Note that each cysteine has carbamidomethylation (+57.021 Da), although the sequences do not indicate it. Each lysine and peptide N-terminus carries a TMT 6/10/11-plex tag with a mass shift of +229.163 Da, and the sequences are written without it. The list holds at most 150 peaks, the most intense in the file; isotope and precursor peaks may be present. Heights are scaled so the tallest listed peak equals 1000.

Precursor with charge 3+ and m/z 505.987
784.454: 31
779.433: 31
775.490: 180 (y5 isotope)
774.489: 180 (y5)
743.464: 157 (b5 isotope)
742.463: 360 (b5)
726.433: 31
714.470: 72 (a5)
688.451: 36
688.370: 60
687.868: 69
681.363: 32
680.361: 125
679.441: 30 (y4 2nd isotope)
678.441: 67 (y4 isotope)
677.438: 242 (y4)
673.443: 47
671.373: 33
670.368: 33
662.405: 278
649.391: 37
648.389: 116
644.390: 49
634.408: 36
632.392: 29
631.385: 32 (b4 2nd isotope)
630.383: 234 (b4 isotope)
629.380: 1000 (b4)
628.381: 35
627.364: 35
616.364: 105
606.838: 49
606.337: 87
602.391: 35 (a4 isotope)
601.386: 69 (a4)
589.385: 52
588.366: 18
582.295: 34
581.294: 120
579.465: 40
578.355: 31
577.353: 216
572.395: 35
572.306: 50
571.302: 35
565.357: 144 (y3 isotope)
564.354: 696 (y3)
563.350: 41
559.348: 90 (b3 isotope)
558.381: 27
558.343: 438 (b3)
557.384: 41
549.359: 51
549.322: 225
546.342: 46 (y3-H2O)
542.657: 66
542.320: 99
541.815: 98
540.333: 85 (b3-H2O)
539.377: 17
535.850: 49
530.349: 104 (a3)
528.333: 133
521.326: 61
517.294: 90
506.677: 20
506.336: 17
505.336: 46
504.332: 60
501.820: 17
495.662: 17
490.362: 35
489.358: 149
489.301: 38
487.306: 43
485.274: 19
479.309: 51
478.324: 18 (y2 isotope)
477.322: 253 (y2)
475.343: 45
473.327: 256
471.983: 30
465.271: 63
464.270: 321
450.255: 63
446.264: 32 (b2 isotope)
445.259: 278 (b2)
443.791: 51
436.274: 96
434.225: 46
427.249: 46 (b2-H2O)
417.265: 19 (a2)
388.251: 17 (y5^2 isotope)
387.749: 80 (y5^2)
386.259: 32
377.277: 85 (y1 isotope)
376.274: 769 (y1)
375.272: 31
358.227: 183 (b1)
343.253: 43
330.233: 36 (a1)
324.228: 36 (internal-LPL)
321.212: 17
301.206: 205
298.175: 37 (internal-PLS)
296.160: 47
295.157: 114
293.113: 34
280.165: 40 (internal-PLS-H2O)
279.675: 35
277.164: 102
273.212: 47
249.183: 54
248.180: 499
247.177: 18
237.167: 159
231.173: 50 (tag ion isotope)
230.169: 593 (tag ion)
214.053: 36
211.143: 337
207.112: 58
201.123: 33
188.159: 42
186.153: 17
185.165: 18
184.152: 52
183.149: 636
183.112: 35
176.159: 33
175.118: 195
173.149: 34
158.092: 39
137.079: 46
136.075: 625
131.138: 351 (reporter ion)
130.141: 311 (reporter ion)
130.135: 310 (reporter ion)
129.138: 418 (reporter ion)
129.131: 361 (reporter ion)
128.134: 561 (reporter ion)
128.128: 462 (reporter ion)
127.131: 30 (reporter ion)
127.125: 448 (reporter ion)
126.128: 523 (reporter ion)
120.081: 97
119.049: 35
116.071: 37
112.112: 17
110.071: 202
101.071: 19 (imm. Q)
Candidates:
1) QSLALPLSTK | near certain, 99%
Modifications: only the fixed ones; Formula: C63[13C]8H124N14[15N]2O19; Calculated monoisotopic mass: 1514.9438 Da; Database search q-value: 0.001; Source protein: E3 ubiquitin-protein ligase UHRF1 (Uhrf1, Q8VDF2); Protein positions: 75-84; Neutral mass: 1514.939 Da

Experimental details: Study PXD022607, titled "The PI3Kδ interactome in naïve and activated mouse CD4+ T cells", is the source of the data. Taxon: Mus musculus. Experimental condition: material: CD4+ T cell blasts; extract: streptavidin affinity purification; mixed: p110δ-AviTag vs control pull-down, unstimulated vs TCR-stimulated. The proteins were cleaved with trypsin. Peptides were fragmented with HCD and the spectra were recorded on Q Exactive Plus.